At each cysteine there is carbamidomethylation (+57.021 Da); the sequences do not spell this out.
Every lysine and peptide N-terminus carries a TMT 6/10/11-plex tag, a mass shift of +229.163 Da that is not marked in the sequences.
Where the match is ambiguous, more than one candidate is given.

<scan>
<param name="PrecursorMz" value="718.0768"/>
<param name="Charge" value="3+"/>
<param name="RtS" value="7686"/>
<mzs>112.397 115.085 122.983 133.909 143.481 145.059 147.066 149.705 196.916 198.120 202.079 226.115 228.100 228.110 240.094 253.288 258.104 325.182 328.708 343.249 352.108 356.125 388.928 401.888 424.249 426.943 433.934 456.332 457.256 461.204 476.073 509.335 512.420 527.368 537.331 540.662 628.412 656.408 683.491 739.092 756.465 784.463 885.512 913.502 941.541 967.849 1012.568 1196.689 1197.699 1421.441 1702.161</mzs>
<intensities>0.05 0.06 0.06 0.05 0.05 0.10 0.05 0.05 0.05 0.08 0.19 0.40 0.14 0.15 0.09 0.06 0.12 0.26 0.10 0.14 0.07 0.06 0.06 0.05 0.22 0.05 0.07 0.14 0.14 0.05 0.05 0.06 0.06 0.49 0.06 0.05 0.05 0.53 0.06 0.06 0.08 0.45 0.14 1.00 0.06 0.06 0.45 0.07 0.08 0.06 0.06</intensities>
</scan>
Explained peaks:
b1	343.249
b2	456.332
b3	527.368
b4	656.408
b5	784.463
b6	913.502
b7	1012.568
b9	1196.689
y2-H2O	145.059
y3-H2O	202.079
a4	628.412
a5	756.465
a6	885.512
internal PQ-CO	198.120
internal PQ	226.115
internal EQ-H2O	240.094
internal EQ	258.104
internal PQV	325.182
internal PQVV	424.249
internal PQVVL	537.331
b9 isotope	1197.699
Rank 1: LLAEQEVLAPQVVLSLGGS (0.90)
PTMs: only the fixed ones; Error: -12.4 ppm; Share of listed intensity explained: 72%; Backbone bonds with an ion: 8 of 18; Measured neutral mass: 2151.209 Da; Peptide ends: one end was not made by the enzyme

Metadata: Organism of origin: Mus musculus. Sample details: run type: fraction series; material: striatum; mixed conditions: vehicle + L-dopa and sitagliptin + L-dopa; fraction: fraction 09. Proteolysis: trypsin. Run on Orbitrap Exploris 240, fragmented with HCD.